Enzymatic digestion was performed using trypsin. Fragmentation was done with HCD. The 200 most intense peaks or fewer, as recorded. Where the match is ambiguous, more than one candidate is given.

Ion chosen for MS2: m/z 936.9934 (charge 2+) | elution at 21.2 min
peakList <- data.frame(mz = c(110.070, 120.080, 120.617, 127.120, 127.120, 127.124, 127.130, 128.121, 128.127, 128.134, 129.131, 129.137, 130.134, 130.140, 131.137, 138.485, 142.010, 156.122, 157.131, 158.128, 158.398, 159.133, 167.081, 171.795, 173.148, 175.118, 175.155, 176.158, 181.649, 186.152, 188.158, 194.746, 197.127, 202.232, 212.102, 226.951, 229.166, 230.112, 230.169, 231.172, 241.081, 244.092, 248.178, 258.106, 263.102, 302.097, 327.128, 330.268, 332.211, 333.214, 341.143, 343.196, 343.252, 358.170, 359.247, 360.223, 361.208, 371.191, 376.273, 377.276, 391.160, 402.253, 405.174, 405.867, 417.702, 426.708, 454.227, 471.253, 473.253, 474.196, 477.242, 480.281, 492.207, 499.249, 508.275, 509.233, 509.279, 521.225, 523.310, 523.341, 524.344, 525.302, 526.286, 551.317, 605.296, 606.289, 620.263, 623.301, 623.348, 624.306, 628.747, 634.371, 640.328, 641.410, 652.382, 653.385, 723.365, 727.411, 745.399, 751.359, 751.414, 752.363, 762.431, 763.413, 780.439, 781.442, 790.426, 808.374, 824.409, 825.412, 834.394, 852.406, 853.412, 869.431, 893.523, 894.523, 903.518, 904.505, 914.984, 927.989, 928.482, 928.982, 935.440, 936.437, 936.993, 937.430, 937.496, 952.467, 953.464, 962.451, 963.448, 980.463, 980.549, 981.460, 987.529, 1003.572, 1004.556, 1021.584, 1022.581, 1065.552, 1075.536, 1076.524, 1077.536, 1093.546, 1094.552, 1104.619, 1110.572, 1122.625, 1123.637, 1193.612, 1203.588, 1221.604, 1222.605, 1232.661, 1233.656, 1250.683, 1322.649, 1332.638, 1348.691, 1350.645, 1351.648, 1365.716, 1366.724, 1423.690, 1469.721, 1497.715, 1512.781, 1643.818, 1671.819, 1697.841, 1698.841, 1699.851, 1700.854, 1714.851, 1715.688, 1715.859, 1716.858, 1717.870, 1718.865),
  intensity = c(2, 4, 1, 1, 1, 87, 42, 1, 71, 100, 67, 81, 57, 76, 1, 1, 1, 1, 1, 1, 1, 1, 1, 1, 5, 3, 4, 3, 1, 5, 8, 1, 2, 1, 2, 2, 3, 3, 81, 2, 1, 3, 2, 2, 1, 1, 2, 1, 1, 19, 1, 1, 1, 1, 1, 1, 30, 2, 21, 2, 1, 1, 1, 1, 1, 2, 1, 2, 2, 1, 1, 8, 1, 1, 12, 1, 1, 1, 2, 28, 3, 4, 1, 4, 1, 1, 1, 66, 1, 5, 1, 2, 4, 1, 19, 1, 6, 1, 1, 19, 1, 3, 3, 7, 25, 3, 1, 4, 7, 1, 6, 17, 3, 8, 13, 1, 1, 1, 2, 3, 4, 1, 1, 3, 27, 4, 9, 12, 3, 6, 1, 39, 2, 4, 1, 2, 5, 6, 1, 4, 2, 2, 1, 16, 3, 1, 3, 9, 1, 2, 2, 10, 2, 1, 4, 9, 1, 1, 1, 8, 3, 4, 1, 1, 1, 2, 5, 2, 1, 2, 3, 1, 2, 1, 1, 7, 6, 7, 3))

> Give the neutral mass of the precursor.
The neutral mass is 1871.972 Da, from (m/z − 1.00728) × 2.

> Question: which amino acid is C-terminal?
Lysine, written K.

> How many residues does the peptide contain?
It has 11 residues.

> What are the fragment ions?
376.273 = y1, 523.341 = y2, 652.382 = y3, 780.439 = y4, 893.523 = y5, 1021.584 = y6, 1122.625 = y7, 1250.683 = y8, 1365.716 = y9, 1512.781 = y10, 361.208 = b1, 508.275 = b2, 623.301 = b3, 751.359 = b4, 852.406 = b5, 980.463 = b6, 1093.546 = b7, 1221.604 = b8, 1350.645 = b9, 1497.715 = b10, 359.247 = y1-NH3, 634.371 = y3-H2O, 762.431 = y4-H2O, 763.413 = y4-NH3, 1003.572 = y6-H2O, 1004.556 = y6-NH3, 1104.619 = y7-H2O, 1233.656 = y8-NH3, 1348.691 = y9-NH3, 605.296 = b3-H2O, 834.394 = b5-H2O, 962.451 = b6-H2O, 1075.536 = b7-H2O, 1076.524 = b7-NH3, 1203.588 = b8-H2O, 1332.638 = b9-H2O, 333.214 = a1, 480.281 = a2, 723.365 = a4, 824.409 = a5, 952.467 = a6, 1065.552 = a7, 1193.612 = a8, 1322.649 = a9, 1469.721 = a10, 927.989 = p-H2O++, 936.993 = p++, 212.102 = QT-H2O internal, 230.112 = QT internal, 244.092 = DQ internal, 258.106 = QE internal, 263.102 = FD internal, 343.196 = TQI internal, 358.170 = QTQ internal, 371.191 = IQE internal, 391.160 = FDQ internal, 405.174 = QEF internal, 471.253 = QTQI internal, 492.207 = FDQT internal, 499.249 = QIQE internal, 120.080 = immonium F, 230.169 = whole tag, 127.120 = reporter ion, 127.120 = reporter ion, 127.124 = reporter ion, 127.130 = reporter ion, 128.121 = reporter ion, 128.127 = reporter ion, 128.134 = reporter ion, 129.131 = reporter ion, 129.137 = reporter ion, 130.134 = reporter ion, 130.140 = reporter ion, 131.137 = reporter ion, 231.172 = whole tag M+1, 377.276 = y1 M+1, 509.279 = b2 M+1, 524.344 = y2 M+1, 624.306 = b3 M+1, 653.385 = y3 M+1, 752.363 = b4 M+1, 781.442 = y4 M+1, 825.412 = a5 M+1, 853.412 = b5 M+1, 894.523 = y5 M+1, 928.482 = p-H2O++ M+1, 928.982 = p-H2O++ M+2, 937.496 = p++ M+1, 953.464 = a6 M+1, 963.448 = b6-H2O M+1, 981.460 = b6 M+1, 1022.581 = y6 M+1, 1077.536 = b7-NH3 M+1, 1094.552 = b7 M+1, 1123.637 = y7 M+1, 1222.605 = b8 M+1, 1351.648 = b9 M+1, 1366.724 = y9 M+1

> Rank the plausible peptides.
(tmt)-MFDQTQIQEFK(tmt)
ID confidence: 99%
Not ruled out: none in contention

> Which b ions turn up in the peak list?
b1, b2, b3, b4, b5, b6, b7, b8, b9 and b10.